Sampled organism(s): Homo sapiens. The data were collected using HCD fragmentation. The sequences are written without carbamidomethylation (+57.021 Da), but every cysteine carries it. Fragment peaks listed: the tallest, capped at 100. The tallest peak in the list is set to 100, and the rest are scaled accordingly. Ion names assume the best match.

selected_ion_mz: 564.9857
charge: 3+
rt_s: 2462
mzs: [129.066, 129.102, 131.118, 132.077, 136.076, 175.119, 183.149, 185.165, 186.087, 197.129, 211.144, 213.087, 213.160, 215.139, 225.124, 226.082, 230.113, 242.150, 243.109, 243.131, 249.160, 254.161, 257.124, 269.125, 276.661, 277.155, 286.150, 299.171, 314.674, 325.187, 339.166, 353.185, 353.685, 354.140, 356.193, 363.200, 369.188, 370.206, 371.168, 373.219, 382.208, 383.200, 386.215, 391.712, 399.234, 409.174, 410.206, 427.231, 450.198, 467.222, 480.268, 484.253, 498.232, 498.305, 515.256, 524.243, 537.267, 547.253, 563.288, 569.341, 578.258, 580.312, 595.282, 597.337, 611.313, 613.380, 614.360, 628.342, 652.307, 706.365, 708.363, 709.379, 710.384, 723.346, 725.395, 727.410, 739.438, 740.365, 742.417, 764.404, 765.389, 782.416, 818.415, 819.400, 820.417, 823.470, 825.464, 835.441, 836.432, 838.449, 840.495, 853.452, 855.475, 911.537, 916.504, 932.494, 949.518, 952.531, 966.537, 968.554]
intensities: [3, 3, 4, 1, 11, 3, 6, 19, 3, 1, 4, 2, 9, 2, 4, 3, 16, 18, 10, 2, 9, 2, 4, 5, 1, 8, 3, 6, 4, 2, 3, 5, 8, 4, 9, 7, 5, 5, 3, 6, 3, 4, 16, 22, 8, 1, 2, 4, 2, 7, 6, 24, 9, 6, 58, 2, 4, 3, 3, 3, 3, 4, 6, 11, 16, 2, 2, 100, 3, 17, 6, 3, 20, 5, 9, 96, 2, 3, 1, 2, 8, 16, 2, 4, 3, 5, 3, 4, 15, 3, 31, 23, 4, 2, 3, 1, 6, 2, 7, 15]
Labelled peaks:
* 230.113 = y2+
* 386.215 = y3+
* 515.256 = y4+
* 628.342 = y5+
* 314.674 = y5++
* 727.410 = y6+
* 840.495 = y7+
* 911.537 = y8+
* 968.554 = y9+
* 242.150 = b2+
* 356.193 = b3+
* 484.253 = b4+
* 597.337 = b5+
* 725.395 = b6+
* 782.416 = b7+
* 853.452 = b8+
* 966.537 = b9+
* 213.087 = y2-NH3+
* 369.188 = y3-NH3+
* 498.232 = y4-NH3+
* 611.313 = y5-NH3+
* 710.384 = y6-NH3+
* 823.470 = y7-NH3+
* 225.124 = b2-NH3+
* 339.166 = b3-NH3+
* 467.222 = b4-NH3+
* 580.312 = b5-NH3+
* 708.363 = b6-NH3+
* 764.404 = b7-H2O+
* 765.389 = b7-NH3+
* 835.441 = b8-H2O+
* 836.432 = b8-NH3+
* 949.518 = b9-NH3+
* 569.341 = a5+
* 129.066 = internal-GA
* 185.165 = internal-IV-CO
* 186.087 = internal-QG
* 213.160 = internal-IV
* 243.109 = internal-QN
* 254.161 = internal-RP
* 257.124 = internal-QGA
* 286.150 = internal-ER
* 299.171 = internal-LQG
* 370.206 = internal-QLQ
* 371.168 = internal-QNQ
* 399.234 = internal-IER
* 427.231 = internal-QLQG
* 498.305 = internal-VIER
Rank 1: LQNQLQGAIVIERPN (confident, 99%)
Modified residues: none
Elemental formula: C73H125N23O23
Error: +2.0 ppm
Matched intensity: 75%
Cleavages seen: 12 of 14
Source protein: Vacuolar protein sorting-associated protein 4B (VPS4B, O75351)
Protein positions: 116-130
Protein's organism: Homo sapiens
Residues whose order the peaks leave open: L1-Q2, P14-N15